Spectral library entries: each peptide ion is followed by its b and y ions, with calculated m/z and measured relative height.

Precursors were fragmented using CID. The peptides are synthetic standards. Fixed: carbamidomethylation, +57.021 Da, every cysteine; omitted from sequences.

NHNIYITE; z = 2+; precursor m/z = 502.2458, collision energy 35
- {755.38, 999} = b6
- {249.11, 649} = y2
- {856.43, 400} = b7
- {428.72, 260} = b7^2
- {642.30, 180} = b5
- {479.24, 160} = b4
- {362.19, 120} = y3
- {148.06, 80} = y1
- {378.20, 80} = b6^2
- {525.26, 80} = y4
- {240.12, 10} = b4^2
- {252.11, 10} = b2
- {445.22, 10} = y7^2

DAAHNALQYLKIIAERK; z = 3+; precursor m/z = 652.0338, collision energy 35
- {780.47, 999} = y13^2
- {729.46, 629} = y6
- {616.38, 490} = y5
- {849.00, 340} = y14^2
- {723.45, 320} = y12^2
- {821.39, 280} = b8
- {1097.54, 270} = b10
- {857.56, 260} = y7
- {669.86, 250} = b12^2
- {503.29, 240} = y4
- {984.45, 190} = b9
- {884.52, 180} = y15^2
- {567.36, 170} = y9^2
- {826.44, 160} = b15^2
- {631.39, 150} = y10^2
- {395.17, 130} = b4
- {687.93, 110} = y11^2
- {693.33, 110} = b7
- {904.49, 110} = b16^2
- {429.28, 90} = y7^2
- {492.73, 90} = b9^2
- {509.21, 90} = b5
- {580.25, 90} = b6
- {613.32, 80} = b11^2
- {303.21, 70} = y2
- {365.23, 70} = y6^2
- {432.26, 70} = y3
- {485.82, 70} = y8^2
- {726.40, 70} = b13^2
- {761.92, 60} = b14^2
- {970.64, 50} = y8
- {411.20, 40} = b8^2
- {549.27, 40} = b10^2
- {1133.70, 40} = y9
- {252.15, 30} = y4^2
- {920.03, 30} = y16^2
- {1225.63, 20} = b11
- {1261.76, 20} = y10
- {258.11, 10} = b3

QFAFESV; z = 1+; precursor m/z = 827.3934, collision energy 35
- {623.28, 999} = b5
- {710.31, 669} = b6
- {494.24, 280} = b4
- {347.17, 270} = b3
- {552.27, 230} = y5
- {481.23, 160} = y4
- {276.13, 100} = b2
- {334.16, 70} = y3
- {699.33, 30} = y6

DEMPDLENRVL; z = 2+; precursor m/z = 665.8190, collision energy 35
- {955.52, 999} = y8
- {478.26, 709} = y8^2
- {600.27, 679} = b10^2
- {543.78, 509} = y9^2
- {245.08, 270} = b2
- {630.36, 250} = y5
- {550.74, 180} = b9^2
- {501.31, 160} = y4
- {376.12, 150} = b3
- {701.28, 100} = b6
- {1100.47, 100} = b9
- {743.44, 90} = y6
- {830.32, 90} = b7
- {1086.56, 90} = y9
- {387.27, 80} = y3
- {608.31, 70} = y10^2
- {858.47, 60} = y7
- {588.20, 40} = b5
- {1199.54, 40} = b10
- {231.17, 30} = y2
- {473.17, 30} = b4
- {944.37, 20} = b8
- {429.74, 10} = y7^2

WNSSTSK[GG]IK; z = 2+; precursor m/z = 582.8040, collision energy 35
- {864.48, 999} = y7
- {905.41, 300} = b7
- {301.13, 280} = b2
- {777.45, 260} = y6
- {502.33, 240} = y3
- {388.16, 220} = b3
- {1018.50, 180} = b8
- {432.74, 170} = y7^2
- {690.41, 170} = y5
- {489.76, 150} = y8^2
- {260.20, 140} = y2
- {589.37, 130} = y4
- {389.23, 120} = y6^2
- {509.75, 110} = b8^2
- {576.24, 110} = b5
- {663.27, 100} = b6
- {978.52, 90} = y8
- {453.21, 70} = b7^2
- {475.19, 70} = b4
- {295.19, 10} = y4^2
- {345.71, 10} = y5^2

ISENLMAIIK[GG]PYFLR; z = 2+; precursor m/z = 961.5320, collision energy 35
- {695.39, 999} = y5
- {937.53, 659} = y6
- {1050.61, 649} = y7
- {1163.69, 350} = y8
- {1234.73, 350} = y9
- {1227.68, 290} = b10
- {872.45, 230} = b8
- {1365.77, 210} = y10
- {759.37, 130} = b7
- {985.54, 130} = b9
- {904.99, 110} = y14^2
- {557.29, 90} = b5
- {688.33, 40} = b6
- {817.93, 40} = b13^2
- {435.27, 30} = y3
- {444.21, 30} = b4
- {598.33, 30} = y4
- {861.47, 30} = y13^2
- {525.81, 20} = y7^2
- {796.95, 20} = y12^2
- {874.48, 20} = b14^2
- {1478.86, 20} = y11
- {1747.95, 20} = b14
- {683.39, 10} = y10^2
- {739.93, 10} = y11^2
- {1634.86, 10} = b13

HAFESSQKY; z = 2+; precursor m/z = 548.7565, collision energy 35
- {787.34, 999} = b7
- {888.41, 839} = y7
- {209.10, 509} = b2
- {959.45, 270} = y8
- {485.21, 260} = b4
- {310.18, 250} = y2
- {915.43, 250} = b8
- {612.30, 200} = y5
- {659.28, 190} = b6
- {741.34, 170} = y6
- {572.25, 120} = b5
- {356.17, 90} = b3
- {525.27, 90} = y4
- {458.22, 80} = b8^2
- {182.08, 70} = y1
- {438.23, 30} = y3